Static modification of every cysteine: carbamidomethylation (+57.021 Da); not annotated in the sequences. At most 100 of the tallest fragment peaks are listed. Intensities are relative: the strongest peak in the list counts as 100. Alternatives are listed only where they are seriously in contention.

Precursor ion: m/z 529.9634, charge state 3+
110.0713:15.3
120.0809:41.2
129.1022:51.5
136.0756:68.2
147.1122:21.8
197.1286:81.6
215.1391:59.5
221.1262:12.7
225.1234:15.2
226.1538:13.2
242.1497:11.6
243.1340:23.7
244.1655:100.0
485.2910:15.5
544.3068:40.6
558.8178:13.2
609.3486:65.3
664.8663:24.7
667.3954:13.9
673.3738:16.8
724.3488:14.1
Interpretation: ELQTFIDRLEVPK
Estimated probability: 99%
Theoretical neutral mass: 1586.8668 Da | Precursor error: +1.0 ppm | Bonds covered: 6 of 12 | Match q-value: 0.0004
Labelled peaks: 147.11 y1 +K; 244.17 y2 +P; 485.29 y8 2+; 558.82 y9 2+ +F; 609.35 y10 2+ +T; 673.37 y11 2+ +Q; 243.13 b2 +EL; 129.10 y1-H2O; 226.15 y2-H2O; 664.87 y11-NH3 2+; 225.12 b2-H2O; 215.14 a2; 197.13 int. VP; 242.15 int. LQ; 120.08 F immonium

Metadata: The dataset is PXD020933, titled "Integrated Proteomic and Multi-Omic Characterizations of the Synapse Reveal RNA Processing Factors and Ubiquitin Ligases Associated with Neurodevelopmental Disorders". Organisms in this study: Homo sapiens and Mus musculus. Conditions of this sample: material: fetal cortex; time: third trimester; extract: postsynaptic density fraction. The protease used was trypsin. Fragmentation was carried out by HCD, with Q Exactive as the instrument.